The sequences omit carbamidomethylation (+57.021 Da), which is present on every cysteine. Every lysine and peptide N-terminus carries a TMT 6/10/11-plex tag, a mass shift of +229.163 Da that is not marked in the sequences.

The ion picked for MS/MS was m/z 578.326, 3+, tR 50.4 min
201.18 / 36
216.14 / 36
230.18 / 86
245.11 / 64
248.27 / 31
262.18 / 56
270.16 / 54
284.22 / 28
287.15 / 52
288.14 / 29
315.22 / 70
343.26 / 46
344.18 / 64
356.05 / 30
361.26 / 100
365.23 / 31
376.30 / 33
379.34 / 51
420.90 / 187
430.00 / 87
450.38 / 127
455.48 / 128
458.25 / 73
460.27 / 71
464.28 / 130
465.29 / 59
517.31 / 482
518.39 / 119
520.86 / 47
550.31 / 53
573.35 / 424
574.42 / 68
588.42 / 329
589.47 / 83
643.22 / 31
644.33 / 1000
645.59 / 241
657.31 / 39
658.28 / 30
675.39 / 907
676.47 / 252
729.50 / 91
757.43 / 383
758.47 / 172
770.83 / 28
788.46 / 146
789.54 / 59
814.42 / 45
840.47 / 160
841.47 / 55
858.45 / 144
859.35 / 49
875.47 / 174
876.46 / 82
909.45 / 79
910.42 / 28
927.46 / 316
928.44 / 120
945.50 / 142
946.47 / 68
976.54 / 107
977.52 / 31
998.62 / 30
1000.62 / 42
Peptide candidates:
1. LDDALTSISAGVVSR [0.99]
Elemental formula: C71[13C]4H130N19[15N]O26
Protein's organism: Mus musculus
Observed mass: 1731.956 Da
Residues whose order the peaks leave open: L1-D2, D3-A4, S14-R15
Matched peaks: y2-NH3 (245.11), y2 (262.18), a1 (315.22), y3-NH3 (344.18), y3 (361.26), b2 (458.25), y4 (460.27), b7-H2O 2+ (464.28), y5 (517.31), y5 13C (518.39), b3 or b9 2+ (573.35), y6 (588.42), y6 13C (589.47), b4 (644.33), y7 (675.39), y7 13C (676.47), b5 (757.43), b5 13C (758.47), y8 (788.46), y8 13C (789.54), b6-H2O (840.47), b6-H2O 13C (841.47), b6 (858.45), b6 13C (859.35), y9 (875.47), y9 13C (876.46), b7-H2O (927.46), b7-H2O 13C (928.44), b7 (945.50), b7 13C (946.47), y10 (976.54), y10 13C (977.52)

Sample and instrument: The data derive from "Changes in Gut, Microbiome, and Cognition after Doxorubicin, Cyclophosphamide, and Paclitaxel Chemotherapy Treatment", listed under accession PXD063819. Organism(s): Mus musculus. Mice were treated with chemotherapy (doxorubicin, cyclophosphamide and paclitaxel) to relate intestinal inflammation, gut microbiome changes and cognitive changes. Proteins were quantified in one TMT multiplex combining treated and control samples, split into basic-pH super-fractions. The peptides come from proteins digested with trypsin. The data come from Orbitrap Eclipse. Expect fragment mass errors of up to 0.5 m/z.